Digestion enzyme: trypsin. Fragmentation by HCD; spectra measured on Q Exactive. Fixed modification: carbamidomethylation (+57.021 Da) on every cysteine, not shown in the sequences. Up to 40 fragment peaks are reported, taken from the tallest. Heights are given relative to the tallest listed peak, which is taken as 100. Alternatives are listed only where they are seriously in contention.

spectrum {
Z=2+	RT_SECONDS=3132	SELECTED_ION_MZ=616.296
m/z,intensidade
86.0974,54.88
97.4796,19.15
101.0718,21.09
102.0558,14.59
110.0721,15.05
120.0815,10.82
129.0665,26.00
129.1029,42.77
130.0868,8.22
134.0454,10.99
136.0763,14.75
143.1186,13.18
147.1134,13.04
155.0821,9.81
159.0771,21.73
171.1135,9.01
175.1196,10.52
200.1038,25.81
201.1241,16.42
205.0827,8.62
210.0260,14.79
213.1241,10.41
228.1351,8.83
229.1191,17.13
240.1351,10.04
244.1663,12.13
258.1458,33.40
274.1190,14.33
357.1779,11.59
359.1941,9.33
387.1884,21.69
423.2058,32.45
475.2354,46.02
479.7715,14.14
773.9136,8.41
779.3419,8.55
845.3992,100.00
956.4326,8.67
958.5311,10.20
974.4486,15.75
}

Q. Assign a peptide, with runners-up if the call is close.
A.
1. TGVEPCIPCAK	confident, 99%

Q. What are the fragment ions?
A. y7 (845.3992), immonium L/I (86.0974), y4 (475.2354), y1-18 (129.1029), b3 (258.1458), y7^2 (423.2058), b2 (159.0771), b4 (387.1884), internal-VE (229.1191), y2-17 (201.1241), y8 (974.4486), immonium E (102.0558), y1 (147.1134), b3-18 (240.1351), a4 (359.1941), y8-18 (956.4326), y1-17 (130.0868)

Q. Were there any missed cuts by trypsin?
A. Zero.